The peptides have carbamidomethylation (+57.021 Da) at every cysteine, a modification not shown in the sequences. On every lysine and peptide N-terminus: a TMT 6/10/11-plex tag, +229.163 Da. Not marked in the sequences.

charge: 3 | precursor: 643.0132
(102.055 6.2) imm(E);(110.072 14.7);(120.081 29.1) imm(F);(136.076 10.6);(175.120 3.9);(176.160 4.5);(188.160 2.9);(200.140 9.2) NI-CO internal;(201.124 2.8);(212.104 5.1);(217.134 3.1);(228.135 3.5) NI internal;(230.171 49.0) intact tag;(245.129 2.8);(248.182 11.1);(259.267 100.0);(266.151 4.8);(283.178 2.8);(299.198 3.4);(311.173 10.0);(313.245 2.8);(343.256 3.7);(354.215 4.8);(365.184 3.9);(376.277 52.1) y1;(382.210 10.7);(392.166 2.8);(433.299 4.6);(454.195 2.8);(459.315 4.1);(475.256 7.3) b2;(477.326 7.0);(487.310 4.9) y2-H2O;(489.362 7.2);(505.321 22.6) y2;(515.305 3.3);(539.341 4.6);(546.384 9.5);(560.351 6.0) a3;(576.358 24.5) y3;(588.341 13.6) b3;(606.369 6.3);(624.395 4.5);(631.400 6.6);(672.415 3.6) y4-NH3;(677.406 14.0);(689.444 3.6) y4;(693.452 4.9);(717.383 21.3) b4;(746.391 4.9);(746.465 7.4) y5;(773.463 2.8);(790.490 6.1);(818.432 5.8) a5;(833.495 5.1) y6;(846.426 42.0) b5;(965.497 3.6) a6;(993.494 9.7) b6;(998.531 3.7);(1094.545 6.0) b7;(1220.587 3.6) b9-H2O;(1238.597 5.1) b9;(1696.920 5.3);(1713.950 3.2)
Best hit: MNIEEFTSGLAEK [99%]
Calculated monoisotopic mass: 1926.0174 Da
Precursor mass error: +0.2 ppm
Cleavages seen: 11 of 12
Organism: Bacillus subtilis
Neutral mass: 1926.018 Da
Order taken from the database: M1-N2

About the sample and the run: Sample from Bacillus subtilis PY79. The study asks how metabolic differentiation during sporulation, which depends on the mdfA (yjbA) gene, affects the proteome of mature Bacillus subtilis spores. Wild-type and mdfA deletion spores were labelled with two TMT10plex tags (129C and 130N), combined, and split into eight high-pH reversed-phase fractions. Sample conditions: strain: PY79; material: mature spores; extract: high pH reversed-phase peptide fraction; fraction: 4. Proteins were subjected to digestion with trypsin. Instrument of acquisition: Orbitrap Fusion.